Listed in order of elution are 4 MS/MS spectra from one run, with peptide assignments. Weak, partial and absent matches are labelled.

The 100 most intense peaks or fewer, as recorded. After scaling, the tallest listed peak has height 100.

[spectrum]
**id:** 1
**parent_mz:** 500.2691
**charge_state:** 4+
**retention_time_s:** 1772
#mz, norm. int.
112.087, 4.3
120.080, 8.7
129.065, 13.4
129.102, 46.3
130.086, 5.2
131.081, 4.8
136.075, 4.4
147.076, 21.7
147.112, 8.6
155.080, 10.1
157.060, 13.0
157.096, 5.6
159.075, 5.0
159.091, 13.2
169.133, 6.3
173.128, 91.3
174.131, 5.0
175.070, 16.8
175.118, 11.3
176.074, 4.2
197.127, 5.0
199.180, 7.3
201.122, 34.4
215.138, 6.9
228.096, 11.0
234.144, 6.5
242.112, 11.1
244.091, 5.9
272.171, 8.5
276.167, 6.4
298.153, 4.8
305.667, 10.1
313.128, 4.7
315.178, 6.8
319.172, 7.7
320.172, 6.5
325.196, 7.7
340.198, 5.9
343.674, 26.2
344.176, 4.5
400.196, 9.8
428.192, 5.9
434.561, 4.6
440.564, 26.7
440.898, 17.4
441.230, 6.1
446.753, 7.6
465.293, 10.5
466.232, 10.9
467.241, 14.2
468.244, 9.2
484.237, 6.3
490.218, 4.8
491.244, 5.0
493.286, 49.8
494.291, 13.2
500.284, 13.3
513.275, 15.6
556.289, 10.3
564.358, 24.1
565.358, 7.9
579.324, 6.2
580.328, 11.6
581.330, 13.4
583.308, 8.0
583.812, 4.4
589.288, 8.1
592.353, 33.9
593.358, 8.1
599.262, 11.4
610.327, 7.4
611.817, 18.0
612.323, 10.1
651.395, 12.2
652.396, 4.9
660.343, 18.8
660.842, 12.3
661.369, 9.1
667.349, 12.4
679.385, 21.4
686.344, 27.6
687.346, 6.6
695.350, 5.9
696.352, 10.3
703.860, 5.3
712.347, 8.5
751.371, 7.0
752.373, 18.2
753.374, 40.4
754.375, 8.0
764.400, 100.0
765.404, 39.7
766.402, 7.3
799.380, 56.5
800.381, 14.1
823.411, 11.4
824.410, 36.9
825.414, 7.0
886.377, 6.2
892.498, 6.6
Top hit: RPAPAVSPGSWKPGPPGSPR
Reliability: 99%
Molecular formula: C90H140N28O24
Calculated monoisotopic mass: 1997.0595 Da
Precursor mass error: -6.1 ppm
Bond coverage: 13 of 19
Fragment annotation: [(112.087, "immonium R-NH3"), (159.091, "immonium W"), (175.118, "y1"), (242.112, "SPG internal"), (272.171, "y2"), (305.667, "y6 2+"), (325.196, "b3"), (340.198, "b7 2+"), (428.192, "PGSW internal"), (440.564, "y13 3+"), (440.898, "y13 3+ iso1"), (441.230, "y13 3+ iso2"), (446.753, "y9 2+"), (465.293, "a5"), (493.286, "b5"), (494.291, "b5 iso1"), (513.275, "y5"), (556.289, "PGSWK internal"), (564.358, "a6"), (565.358, "a6 iso1"), (583.308, "y11 2+"), (583.812, "y11 2+ iso1"), (592.353, "b6"), (593.358, "b6 iso1"), (610.327, "y6"), (611.817, "y12 2+"), (612.323, "y12 2+ iso1"), (660.343, "y13 2+"), (660.842, "y13 2+ iso1"), (661.369, "b7-H2O"), (667.349, "y7"), (679.385, "b7"), (695.350, "y14-NH3 2+"), (703.860, "y14 2+"), (764.400, "y8"), (765.404, "y8 iso1"), (766.402, "y8 iso2"), (892.498, "y9")]

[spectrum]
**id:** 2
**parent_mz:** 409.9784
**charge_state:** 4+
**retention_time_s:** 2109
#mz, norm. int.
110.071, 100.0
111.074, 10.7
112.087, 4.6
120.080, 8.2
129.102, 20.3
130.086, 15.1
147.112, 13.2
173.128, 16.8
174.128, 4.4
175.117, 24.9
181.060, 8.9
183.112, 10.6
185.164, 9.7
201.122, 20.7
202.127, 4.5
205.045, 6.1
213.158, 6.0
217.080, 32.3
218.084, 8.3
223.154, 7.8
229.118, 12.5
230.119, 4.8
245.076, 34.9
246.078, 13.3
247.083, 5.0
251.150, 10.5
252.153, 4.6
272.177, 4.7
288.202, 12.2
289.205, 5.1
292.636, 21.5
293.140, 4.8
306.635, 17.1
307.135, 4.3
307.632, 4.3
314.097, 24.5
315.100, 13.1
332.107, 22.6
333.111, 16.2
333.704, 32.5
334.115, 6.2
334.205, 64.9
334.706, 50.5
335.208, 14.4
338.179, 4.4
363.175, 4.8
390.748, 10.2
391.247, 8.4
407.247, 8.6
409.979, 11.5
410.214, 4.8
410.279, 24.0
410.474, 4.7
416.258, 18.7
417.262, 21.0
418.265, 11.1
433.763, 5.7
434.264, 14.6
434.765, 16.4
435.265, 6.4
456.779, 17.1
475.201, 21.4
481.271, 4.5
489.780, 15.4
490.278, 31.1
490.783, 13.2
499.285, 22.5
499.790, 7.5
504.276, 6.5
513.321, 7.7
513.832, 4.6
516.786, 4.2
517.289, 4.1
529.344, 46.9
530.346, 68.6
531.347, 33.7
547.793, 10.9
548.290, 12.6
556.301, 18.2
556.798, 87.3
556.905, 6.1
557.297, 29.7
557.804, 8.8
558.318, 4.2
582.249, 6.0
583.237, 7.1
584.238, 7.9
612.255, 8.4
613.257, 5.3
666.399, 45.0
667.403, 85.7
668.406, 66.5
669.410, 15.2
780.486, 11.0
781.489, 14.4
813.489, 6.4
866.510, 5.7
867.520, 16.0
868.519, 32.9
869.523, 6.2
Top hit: M[Oxidation]MLT[Dehydrated]HLVVRPGLGSK
Reliability: 25%
Alternative assignments: MM[Oxidation]LT[Dehydrated]HLVVRPGLGSK, probability 15%
Fragment annotation (top candidate): [(110.071, "immonium H"), (111.074, "immonium H iso1"), (112.087, "immonium R-NH3"), (129.102, "y1-H2O"), (130.086, "y1-NH3"), (147.112, "y1"), (306.635, "b5 2+"), (307.135, "b5 2+ iso1"), (363.175, "b6 2+"), (407.247, "y8 2+"), (409.979, "precursor 4+"), (456.779, "y9 2+"), (475.201, "b4"), (513.321, "y10 2+"), (558.318, "y6"), (612.255, "b5"), (613.257, "b5 iso1"), (813.489, "y8")]

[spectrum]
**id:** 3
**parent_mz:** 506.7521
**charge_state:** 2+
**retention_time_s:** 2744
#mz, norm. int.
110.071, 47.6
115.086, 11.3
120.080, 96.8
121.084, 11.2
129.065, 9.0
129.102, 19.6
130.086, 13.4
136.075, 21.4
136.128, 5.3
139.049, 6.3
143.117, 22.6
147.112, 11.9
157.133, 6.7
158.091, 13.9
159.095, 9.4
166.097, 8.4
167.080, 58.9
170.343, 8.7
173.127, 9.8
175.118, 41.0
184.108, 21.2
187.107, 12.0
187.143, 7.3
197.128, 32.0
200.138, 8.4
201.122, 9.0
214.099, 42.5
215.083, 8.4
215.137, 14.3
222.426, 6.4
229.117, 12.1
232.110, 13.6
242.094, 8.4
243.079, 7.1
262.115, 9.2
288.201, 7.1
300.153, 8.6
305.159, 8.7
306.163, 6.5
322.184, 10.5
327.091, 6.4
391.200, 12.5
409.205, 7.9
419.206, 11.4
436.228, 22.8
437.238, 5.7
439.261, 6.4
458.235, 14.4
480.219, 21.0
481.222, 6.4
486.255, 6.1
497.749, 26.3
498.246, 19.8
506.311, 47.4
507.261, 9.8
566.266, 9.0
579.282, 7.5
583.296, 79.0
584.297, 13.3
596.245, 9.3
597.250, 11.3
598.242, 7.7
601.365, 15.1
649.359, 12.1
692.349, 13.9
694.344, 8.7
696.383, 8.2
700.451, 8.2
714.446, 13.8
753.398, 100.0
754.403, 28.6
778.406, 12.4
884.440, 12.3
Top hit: QMGLFNFR
Reliability: 99%
Molecular formula: C46H69N13O11S
Calculated monoisotopic mass: 1011.4960 Da
Precursor mass error: -6.3 ppm
Bond coverage: 7 of 7
Fragment annotation: [(120.080, "immonium F"), (121.084, "immonium F iso1"), (158.091, "y1-NH3"), (175.118, "y1"), (232.110, "a2"), (242.094, "b2-H2O"), (243.079, "b2-NH3"), (262.115, "FN internal"), (305.159, "y2-NH3"), (322.184, "y2"), (419.206, "y3-NH3"), (436.228, "y3"), (497.749, "precursor-H2O 2+"), (566.266, "y4-NH3"), (583.296, "y4"), (584.297, "y4 iso1"), (696.383, "y5"), (753.398, "y6"), (754.403, "y6 iso1"), (884.440, "y7")]

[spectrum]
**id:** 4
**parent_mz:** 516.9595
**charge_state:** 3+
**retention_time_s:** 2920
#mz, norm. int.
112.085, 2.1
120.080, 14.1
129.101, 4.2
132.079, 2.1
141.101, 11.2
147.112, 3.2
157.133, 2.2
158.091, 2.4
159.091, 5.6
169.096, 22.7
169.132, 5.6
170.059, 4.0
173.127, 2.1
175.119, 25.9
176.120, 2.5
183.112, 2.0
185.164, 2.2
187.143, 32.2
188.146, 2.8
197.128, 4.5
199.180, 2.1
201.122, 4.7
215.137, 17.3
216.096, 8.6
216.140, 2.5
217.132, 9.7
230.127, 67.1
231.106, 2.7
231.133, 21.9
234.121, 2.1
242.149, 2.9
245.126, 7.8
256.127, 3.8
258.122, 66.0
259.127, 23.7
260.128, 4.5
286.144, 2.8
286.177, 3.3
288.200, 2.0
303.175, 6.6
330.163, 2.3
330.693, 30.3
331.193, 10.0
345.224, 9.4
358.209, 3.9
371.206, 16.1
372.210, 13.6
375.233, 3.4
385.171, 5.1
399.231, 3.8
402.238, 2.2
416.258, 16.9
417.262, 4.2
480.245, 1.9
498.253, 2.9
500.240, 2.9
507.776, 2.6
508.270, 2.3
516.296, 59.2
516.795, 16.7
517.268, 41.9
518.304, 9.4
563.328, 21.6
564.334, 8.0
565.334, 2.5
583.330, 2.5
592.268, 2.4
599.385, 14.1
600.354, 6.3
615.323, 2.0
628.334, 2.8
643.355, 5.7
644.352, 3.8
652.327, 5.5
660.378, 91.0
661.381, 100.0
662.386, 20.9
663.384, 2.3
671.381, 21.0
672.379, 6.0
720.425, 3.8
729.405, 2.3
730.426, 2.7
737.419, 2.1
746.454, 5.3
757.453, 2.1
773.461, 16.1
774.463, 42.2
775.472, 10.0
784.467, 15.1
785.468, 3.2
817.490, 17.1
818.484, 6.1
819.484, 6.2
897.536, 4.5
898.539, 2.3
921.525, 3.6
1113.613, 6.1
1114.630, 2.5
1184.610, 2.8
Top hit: APVPASELLAS[Dehydrated]GVLSR
Reliability: 85%
Molecular formula: C69H117N19O21
Calculated monoisotopic mass: 1547.8671 Da
Precursor mass error: -6.8 ppm
Bond coverage: 7 of 15
Fragment annotation: [(112.085, "immonium R-NH3"), (141.101, "a2"), (158.091, "y1-NH3"), (169.096, "b2"), (175.119, "y1"), (176.120, "y1 iso1"), (245.126, "y2-NH3"), (358.209, "y3-NH3"), (375.233, "y3"), (652.327, "b7"), (671.381, "y7"), (672.379, "y7 iso1"), (784.467, "y8"), (785.468, "y8 iso1"), (1113.613, "y11")]

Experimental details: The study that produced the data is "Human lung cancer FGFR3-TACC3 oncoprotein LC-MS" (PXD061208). The sample comes from Homo sapiens. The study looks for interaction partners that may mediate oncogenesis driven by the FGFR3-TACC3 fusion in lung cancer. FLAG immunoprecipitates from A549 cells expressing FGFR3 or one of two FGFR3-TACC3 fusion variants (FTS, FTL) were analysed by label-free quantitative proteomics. Cleavage enzyme: trypsin. Recorded with HCD fragmentation (instrument: Orbitrap Exploris 480).